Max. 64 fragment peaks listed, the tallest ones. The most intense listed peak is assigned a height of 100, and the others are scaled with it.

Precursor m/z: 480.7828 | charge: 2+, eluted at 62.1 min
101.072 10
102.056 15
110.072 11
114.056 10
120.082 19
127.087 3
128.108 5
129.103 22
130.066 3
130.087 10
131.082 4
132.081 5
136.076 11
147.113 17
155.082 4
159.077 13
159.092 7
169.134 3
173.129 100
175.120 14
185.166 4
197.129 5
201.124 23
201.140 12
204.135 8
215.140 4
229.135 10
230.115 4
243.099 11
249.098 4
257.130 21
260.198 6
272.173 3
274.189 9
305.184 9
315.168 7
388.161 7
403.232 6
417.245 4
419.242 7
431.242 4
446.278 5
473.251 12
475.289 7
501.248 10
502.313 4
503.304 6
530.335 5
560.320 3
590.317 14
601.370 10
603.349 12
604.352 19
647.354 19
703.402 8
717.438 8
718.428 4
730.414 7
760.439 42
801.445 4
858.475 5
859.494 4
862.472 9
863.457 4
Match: TVISNWIK (0.99)
Mass error: +7.3 ppm | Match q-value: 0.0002 | Protein's organism: Homo sapiens | Precursor neutral mass: 959.551 Da | Stretches of unproven order: T1-V2
Fragment annotation:
  173.129 a2
  760.439 y6
  201.124 b2
  129.103 y1-18
  647.354 y5
  147.113 y1
  501.248 internal-ISNW
  130.087 y1-17
  388.161 internal-SNW
  315.168 internal-ISN
  159.092 imm(W)
  260.198 y2
  446.278 y3
  560.320 y4

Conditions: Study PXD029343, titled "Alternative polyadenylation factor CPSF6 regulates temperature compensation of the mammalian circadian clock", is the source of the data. The sample was taken from Homo sapiens. Sample conditions: strain: U-2 OS; material: cells. The peptides come from proteins digested with trypsin. MS instrument: Q Exactive HF | fragmentation: HCD.